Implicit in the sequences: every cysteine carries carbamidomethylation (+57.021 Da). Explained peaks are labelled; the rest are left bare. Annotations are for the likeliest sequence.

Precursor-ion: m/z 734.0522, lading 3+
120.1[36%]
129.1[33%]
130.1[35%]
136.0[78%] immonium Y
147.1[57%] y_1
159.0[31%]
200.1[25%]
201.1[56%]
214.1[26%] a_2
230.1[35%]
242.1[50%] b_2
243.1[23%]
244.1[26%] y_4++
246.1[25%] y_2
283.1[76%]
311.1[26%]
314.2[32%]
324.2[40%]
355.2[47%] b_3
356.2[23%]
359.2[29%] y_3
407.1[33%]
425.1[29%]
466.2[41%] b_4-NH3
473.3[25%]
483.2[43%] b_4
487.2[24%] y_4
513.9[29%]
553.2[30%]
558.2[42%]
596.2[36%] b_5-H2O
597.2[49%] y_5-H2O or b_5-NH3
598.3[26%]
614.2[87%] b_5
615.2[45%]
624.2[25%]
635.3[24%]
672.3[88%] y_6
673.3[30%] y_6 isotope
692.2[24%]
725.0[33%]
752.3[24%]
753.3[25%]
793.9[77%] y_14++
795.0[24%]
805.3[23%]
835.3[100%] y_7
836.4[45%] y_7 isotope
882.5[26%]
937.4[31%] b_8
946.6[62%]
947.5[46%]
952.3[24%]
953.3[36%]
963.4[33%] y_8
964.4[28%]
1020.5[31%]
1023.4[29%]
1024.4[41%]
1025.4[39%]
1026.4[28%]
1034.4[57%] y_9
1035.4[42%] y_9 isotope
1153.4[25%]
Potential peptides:
  QLLQMPPETQAQYGQQLVK | almost certain
Calculated mass: 2199.1358 Da; Cleavages seen: 13 of 18; Organism: Drosophila melanogaster; Precursor neutral mass: 2199.135 Da; Stretches of unproven order: Q1-L2, P6-E8, T9-Q10, G14-Q15

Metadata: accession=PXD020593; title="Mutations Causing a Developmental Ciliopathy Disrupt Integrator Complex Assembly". Species listed for the study: Drosophila melanogaster and Homo sapiens. Recorded for this sample: strain: S2. Peptides were generated by digestion with trypsin. Tandem mass spectra were obtained on Orbitrap Fusion. Fragment m/z values are accurate only to about 0.5.